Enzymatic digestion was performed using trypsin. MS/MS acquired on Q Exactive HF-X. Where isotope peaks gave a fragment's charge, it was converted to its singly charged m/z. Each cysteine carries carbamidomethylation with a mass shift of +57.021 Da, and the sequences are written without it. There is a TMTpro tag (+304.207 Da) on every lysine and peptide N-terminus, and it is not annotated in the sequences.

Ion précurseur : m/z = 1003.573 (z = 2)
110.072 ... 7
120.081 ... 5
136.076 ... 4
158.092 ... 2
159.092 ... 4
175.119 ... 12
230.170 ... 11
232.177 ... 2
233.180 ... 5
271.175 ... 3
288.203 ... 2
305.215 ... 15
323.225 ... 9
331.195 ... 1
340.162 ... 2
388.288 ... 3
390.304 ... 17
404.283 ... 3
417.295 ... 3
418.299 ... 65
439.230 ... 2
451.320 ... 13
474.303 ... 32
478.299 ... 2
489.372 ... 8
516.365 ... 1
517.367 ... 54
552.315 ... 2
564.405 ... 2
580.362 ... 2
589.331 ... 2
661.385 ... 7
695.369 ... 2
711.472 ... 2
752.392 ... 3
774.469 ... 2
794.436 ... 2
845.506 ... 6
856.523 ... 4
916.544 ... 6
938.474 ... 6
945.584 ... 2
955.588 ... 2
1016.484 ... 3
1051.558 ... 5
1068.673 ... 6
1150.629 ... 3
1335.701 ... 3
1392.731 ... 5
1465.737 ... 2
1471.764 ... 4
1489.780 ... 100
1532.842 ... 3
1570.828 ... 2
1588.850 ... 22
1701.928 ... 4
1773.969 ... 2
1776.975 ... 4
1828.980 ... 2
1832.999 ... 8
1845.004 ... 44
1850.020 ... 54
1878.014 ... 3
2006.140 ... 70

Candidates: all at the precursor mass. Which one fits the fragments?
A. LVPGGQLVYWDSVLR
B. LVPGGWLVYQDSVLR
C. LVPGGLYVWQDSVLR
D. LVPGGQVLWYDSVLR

Result: D, LVPGGQVLWYDSVLR. b and y ions that find a matching peak: 15 for A, 11 for B, 11 for C and 18 for D.

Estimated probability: 99%
What each peak is:
  1489.78 y13
  2006.14 parent
  418.30 b1
  517.37 b2
  474.30 y4
  1588.85 y14
  390.30 a1
  305.22 intact tag
  175.12 y1
  489.37 a2
  1068.67 b8
  938.47 y7
  1051.56 y8
  1392.73 y12
  1471.76 y13-H2O
  159.09 imm(W)
  1701.93 b13-NH3
  136.08 imm(Y)
  856.52 b6
  1150.63 y9
  271.18 y2-NH3
  752.39 y6
  1335.70 y11
  1532.84 b11
  340.16 internal PGGQ
  955.59 b7
  288.20 y2
  589.33 y5
  439.23 internal PGGQV
  552.32 internal PGGQVL
  1570.83 y14-H2O
  158.09 y1-NH3